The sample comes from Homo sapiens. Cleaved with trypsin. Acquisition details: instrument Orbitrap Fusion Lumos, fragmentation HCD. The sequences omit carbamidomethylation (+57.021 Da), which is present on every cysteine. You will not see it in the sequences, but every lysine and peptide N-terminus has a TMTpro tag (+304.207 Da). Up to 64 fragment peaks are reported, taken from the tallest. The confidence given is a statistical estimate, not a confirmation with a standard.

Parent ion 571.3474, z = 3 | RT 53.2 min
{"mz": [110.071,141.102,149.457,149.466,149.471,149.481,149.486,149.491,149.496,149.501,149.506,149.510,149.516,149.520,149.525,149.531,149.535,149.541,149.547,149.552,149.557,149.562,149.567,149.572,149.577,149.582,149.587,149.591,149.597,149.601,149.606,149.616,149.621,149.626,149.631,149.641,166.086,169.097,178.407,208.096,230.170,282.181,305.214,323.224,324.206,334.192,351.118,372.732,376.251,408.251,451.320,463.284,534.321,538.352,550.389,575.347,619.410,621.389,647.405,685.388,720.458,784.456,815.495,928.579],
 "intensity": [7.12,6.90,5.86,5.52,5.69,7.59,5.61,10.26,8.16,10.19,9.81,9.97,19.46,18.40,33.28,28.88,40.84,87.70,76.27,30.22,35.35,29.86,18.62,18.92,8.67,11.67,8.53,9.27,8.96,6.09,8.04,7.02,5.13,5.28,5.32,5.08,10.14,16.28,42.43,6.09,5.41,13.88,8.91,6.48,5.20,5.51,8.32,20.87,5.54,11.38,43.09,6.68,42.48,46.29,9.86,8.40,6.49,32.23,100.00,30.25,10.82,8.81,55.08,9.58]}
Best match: ASALPALVM[Oxidation]SK
How sure: very strong
Close rivals: none found
PTMs: oxidation on M9 | Elemental formula: C64[13C]14H136N14[15N]4O21S | Calculated mass: 1711.0199 Da | Error: +0.3 ppm | Explained intensity: 36% | Backbone bonds with an ion: 9 of 10 | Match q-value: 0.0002 | Termini: one end was not made by the enzyme | Residues whose order the peaks leave open: P5-A6
Interpreted peaks: 282.181 -> int ALP, 305.214 -> intact tag, 334.192 -> y3-H2O++, 376.251 -> b1, 451.320 -> y1, 463.284 -> b2, 534.321 -> b3, 538.352 -> y2, 619.410 -> a4, 621.389 -> y3-CH4SO, 647.405 -> b4, 685.388 -> y3, 720.458 -> y4-CH4SO, 784.456 -> y4, 815.495 -> b6, 928.579 -> b7